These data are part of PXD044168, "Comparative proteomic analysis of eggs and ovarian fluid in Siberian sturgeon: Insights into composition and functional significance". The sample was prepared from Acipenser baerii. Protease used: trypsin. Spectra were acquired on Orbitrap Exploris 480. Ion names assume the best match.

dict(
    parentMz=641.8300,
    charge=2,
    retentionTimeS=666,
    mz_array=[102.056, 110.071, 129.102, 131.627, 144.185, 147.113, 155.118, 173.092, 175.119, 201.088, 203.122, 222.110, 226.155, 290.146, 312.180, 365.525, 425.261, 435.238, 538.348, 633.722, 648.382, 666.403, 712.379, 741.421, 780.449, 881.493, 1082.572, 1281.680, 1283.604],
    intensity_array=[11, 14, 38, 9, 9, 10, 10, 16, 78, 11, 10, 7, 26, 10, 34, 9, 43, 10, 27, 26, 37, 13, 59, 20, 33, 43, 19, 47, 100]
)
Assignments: y1 (175.119) | y2 (312.180) | y3 (425.261) | y4 (538.348) | y5 (666.403) | y6 (780.449) | y7 (881.493) | y9 (1082.572) | b2 (201.088) | a1 (102.056) | a2 (173.092) | imm(H) (110.071)
Match: EASNTNQILHR (99%)
PTMs: none | Formula: C52H87N19O19 | Calculated mass: 1281.6426 Da | Precursor error: +2.2 ppm | Intensity explained: 44% | Backbone bonds with an ion: 8 of 10